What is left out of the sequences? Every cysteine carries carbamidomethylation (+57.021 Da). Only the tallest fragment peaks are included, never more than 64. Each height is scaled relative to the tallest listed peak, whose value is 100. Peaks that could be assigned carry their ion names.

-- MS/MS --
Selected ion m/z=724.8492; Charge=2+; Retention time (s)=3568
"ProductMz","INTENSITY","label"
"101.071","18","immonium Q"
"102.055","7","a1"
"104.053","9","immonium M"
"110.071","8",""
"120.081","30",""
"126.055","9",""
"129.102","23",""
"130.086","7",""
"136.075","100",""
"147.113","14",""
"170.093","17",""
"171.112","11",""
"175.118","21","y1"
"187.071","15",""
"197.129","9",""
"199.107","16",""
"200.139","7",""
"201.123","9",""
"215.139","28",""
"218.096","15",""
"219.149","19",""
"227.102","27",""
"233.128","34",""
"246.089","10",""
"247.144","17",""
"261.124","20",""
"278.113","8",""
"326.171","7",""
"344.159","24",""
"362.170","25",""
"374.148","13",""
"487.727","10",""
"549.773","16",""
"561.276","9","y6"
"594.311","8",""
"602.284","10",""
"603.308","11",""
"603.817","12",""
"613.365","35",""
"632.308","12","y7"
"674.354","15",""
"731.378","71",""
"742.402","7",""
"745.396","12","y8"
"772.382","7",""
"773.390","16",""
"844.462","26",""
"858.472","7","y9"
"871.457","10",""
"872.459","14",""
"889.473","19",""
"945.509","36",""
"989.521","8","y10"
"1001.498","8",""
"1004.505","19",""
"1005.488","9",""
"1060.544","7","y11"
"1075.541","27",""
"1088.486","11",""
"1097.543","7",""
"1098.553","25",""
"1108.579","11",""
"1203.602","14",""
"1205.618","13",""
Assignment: ECVAMLLAGGQGSR 90%
Formula: C58H101N19O20S2
Calculated monoisotopic mass: 1447.6912 Da
Matched intensity: 10%
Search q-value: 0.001
Neutral mass: 1447.684 Da
Order not fixed by the main ion series: E1-V3, G9-S13
Probable second peptide in the scan: EGYPEVGLYYEK, charge 2, m/z 723.84; its peaks: y1 147.113, b2 187.071, y4 602.284, y6 772.382, y7 871.457, y9 1097.543

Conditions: Digest: trypsin. Mass spectrometer used: Q Exactive HF.